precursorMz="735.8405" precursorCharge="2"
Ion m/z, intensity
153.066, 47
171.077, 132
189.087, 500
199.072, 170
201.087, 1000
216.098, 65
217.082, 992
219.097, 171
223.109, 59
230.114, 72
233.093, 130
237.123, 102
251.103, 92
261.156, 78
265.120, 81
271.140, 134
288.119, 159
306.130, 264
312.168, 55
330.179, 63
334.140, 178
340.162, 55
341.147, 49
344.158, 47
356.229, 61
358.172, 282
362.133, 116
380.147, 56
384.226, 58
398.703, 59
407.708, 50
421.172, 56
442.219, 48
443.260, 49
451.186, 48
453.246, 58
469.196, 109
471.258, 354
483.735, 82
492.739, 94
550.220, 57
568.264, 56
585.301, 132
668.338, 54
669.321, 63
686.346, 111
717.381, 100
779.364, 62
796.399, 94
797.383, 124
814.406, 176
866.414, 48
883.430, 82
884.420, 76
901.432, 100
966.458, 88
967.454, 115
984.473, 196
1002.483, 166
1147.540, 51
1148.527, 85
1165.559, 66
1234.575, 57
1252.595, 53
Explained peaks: 201.087 = y2-H2O | 217.082 = int. SE | 189.087 = int. ST | 471.258 = b3 | 358.172 = b2 | 306.130 = y3 | 984.473 = b8-H2O | 814.406 = b6 | 219.097 = y2 | 199.072 = int. SE-H2O | 1002.483 = b8 | 288.119 = y3-H2O | 585.301 = b4 | 171.077 = int. ST-H2O | 233.093 = int. YS-H2O | 797.383 = b6-NH3 | 362.133 = int. YSE-H2O | 686.346 = b5 | 469.196 = y4 | 237.123 = int. TY-CO | 901.432 = b7 | 492.739 = b8-H2O++ | 796.399 = b6-H2O | 251.103 = int. YS | 1148.527 = b9-NH3 | 883.430 = b7-H2O | 265.120 = int. TY | 884.420 = b7-NH3 | 230.114 = int. TQ | 1165.559 = b9 | 216.098 = int. NT | 330.179 = a2 | 669.321 = b5-NH3 | 356.229 = int. K(+114.04)L | 223.109 = int. YS-CO | 398.703 = b6-H2O++ | 453.246 = b3-H2O | 1234.575 = b10-H2O | 568.264 = b4-NH3 | 380.147 = int. YSE | 340.162 = b2-H2O | 668.338 = b5-H2O | 1252.595 = b10 | 1147.540 = b9-H2O | 407.708 = b6++ | 341.147 = b2-NH3 | 443.260 = a3 | 442.219 = b7-H2O++ | 451.186 = y4-H2O | 344.158 = int. NTQ
First choice: DK(+114.04)LNTQSTYSEA
Conf.: near certain, 99%
Not ruled out: none found
Molecular formula: C60H95N17O26; Monoisotopic mass: 1469.6634 Da; Precursor error: +2.1 ppm; Bonds covered: 9 of 11; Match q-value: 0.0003; Protein match: Neuropilin-1 (NRP1, O14786); Measured neutral mass: 1469.666 Da

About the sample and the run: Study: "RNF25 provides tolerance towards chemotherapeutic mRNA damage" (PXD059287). The sample analysed here came from Homo sapiens. Sample conditions: strain: HAP1; material: cells; dose: 5 µM; time: 4 hours; extract: diGly (ubiquitin remnant) peptide enrichment. Protease used: trypsin. Fragmentation: HCD; instrument: Q Exactive Plus.